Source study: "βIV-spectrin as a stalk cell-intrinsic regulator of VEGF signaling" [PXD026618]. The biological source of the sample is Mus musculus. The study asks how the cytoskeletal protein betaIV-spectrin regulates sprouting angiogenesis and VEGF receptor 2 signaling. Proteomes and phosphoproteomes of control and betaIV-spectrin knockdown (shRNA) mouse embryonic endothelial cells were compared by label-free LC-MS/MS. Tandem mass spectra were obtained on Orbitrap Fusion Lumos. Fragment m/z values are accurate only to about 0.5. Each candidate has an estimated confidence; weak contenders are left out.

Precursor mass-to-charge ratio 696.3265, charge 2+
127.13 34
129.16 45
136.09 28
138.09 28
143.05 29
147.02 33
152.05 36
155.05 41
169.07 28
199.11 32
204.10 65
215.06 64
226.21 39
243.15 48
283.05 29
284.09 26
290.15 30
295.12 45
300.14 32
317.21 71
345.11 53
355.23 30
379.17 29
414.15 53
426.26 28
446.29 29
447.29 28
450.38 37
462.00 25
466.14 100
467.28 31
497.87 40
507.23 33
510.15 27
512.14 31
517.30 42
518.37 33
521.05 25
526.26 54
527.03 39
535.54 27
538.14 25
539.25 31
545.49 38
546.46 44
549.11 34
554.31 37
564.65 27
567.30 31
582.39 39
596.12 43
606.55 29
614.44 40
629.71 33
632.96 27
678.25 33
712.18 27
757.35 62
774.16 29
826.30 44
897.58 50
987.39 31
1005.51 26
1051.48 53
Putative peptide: LEGPAS(ph)PDVELGK
Confidence: 99%
Chemical formula: C57H95N14O24P; Matched intensity: 20%; Cleavages seen: 7 of 12; Taxon: Mus musculus; Precursor neutral mass: 1390.638 Da; Residues whose order the peaks leave open: L1-E2, P4-S6, P7-V9
Explained peaks:
mz,ion
147.02,y1
204.10,y2
215.06,a2
243.15,b2
300.14,b3
317.21,y3
379.17,b4-H2O
446.29,y4
757.35,y7
1051.48,y11-H3PO4